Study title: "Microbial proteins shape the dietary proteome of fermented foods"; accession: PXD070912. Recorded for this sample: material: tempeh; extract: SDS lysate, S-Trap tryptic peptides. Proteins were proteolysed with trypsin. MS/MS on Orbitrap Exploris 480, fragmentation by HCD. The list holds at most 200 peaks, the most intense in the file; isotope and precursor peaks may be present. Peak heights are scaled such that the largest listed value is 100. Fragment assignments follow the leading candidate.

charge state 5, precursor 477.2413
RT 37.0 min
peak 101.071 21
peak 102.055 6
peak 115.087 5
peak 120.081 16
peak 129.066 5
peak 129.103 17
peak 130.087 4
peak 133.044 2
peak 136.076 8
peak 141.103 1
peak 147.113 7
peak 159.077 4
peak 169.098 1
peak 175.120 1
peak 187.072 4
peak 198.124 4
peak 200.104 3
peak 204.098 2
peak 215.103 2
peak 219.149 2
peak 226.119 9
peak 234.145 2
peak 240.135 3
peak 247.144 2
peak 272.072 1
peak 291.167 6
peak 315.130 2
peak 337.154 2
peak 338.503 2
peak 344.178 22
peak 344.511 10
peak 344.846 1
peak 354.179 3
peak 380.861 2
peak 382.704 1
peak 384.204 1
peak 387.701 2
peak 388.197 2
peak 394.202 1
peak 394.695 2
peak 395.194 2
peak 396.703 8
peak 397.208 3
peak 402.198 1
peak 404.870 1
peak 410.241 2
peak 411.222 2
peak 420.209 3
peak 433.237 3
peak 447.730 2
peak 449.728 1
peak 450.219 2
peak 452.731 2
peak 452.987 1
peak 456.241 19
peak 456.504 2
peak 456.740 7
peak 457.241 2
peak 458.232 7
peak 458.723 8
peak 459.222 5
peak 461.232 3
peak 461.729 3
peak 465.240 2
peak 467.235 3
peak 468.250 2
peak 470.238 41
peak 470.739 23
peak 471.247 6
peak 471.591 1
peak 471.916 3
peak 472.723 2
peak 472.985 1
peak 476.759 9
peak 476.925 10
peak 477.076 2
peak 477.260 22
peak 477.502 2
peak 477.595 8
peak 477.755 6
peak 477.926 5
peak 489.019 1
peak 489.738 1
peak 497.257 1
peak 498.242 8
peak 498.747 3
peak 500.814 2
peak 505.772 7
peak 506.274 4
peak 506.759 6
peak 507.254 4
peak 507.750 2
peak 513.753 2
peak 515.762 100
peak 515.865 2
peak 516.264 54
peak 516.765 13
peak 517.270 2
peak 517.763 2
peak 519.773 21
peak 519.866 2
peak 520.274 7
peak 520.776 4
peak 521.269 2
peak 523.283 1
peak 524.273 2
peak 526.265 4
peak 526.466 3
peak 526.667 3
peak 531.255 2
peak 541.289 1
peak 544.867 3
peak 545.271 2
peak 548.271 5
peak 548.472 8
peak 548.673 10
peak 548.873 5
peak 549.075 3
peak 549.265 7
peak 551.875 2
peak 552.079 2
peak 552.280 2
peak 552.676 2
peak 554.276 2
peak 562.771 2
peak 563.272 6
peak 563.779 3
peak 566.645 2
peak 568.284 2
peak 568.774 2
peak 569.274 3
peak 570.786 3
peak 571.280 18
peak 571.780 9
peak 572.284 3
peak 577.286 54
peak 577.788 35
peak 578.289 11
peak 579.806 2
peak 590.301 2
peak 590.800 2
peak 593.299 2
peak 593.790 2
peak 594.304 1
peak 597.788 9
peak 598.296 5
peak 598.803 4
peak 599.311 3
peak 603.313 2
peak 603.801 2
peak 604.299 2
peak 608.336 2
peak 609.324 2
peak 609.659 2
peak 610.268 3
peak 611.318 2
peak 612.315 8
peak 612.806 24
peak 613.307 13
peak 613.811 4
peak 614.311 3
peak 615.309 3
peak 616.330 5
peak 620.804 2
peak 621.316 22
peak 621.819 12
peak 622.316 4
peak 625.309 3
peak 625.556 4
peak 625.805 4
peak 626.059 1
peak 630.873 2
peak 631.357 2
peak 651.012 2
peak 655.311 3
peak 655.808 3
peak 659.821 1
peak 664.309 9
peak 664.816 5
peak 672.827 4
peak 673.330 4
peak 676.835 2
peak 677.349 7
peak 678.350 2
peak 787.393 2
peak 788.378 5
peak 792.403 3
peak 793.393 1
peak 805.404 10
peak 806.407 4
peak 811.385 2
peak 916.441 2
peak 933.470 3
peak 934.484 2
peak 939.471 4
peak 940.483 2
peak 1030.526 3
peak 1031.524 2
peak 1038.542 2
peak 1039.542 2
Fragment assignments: y1 at 147.113, y2 at 234.145, y3 at 291.167, y4 at 420.209, y6 at 677.349, y7 at 805.404, y8 at 933.470, y8++ at 467.235, y9 at 1030.526, y9++ at 515.762, y9+++ at 344.178, y11++ at 615.309, y12++ at 672.827, b6 at 792.403, b6++ at 396.703, b7 at 939.471, b7++ at 470.238, b8 at 1038.542, b8++ at 519.773, b9++ at 577.286, b10++ at 612.806, b11++ at 676.835, y1-H2O at 129.103, y1-NH3 at 130.087, y4-H2O at 402.198, y7-H2O at 787.393, y7-NH3 at 788.378, y7-H2O++ at 394.202, y7-NH3++ at 394.695, y8-NH3 at 916.441, y8-H2O++ at 458.232, y8-NH3++ at 458.723, y9-H2O++ at 506.759, y9-NH3++ at 507.254, y10-H2O++ at 570.786, y10-NH3++ at 571.280, y12-NH3++ at 664.309, b2-NH3 at 240.135, b2-H2O++ at 120.081, b5-NH3 at 612.315, b6-H2O++ at 387.701, b7-H2O++ at 461.232, b7-NH3++ at 461.729, b9-H2O++ at 568.284, b9-NH3++ at 568.774, b10-H2O++ at 603.801, b10-NH3++ at 604.299, internal-DA-CO at 159.077, internal-DA at 187.072, internal-QP-CO at 198.124, internal-AQ at 200.104, internal-VD at 215.103, internal-FV-CO at 219.149, internal-QP at 226.119, internal-FV at 247.144, internal-DAQ at 315.130, internal-QPQ at 354.179, internal-PQQKE at 611.318, Imm-Q at 101.071, Imm-E at 102.055, Imm-Y at 136.076, y9+++ isotope at 344.511, y9+++ 2nd isotope at 344.846, y7-NH3++ isotope at 395.194, b6++ isotope at 397.208, y8-NH3++ isotope at 459.222, b7++ isotope at 470.739, y9++ isotope at 516.264, y9++ 2nd isotope at 516.765, y9++ 3rd isotope at 517.270, b8++ isotope at 520.274, b8++ 2nd isotope at 520.776, b9-NH3++ isotope at 569.274, y10-NH3++ isotope at 571.780, y10-NH3++ 2nd isotope at 572.284, b9++ isotope at 577.788, b9++ 2nd isotope at 578.289, b10++ isotope at 613.307, b10++ 2nd isotope at 613.811, b10++ 3rd isotope at 614.311, y12-NH3++ isotope at 664.816, y12++ isotope at 673.330, y6 isotope at 678.350, y7 isotope at 806.407, y9 isotope at 1031.524, b8 isotope at 1039.542
Candidate sequences:
* KQRESYFVDAQPQQKEEGSK	very high
Chemical formula: C102H160N30O36 | Error: +3.8 ppm | Backbone bonds with an ion: 13 of 19 | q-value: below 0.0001 | Order taken from the database: K1-Y6, K15-E16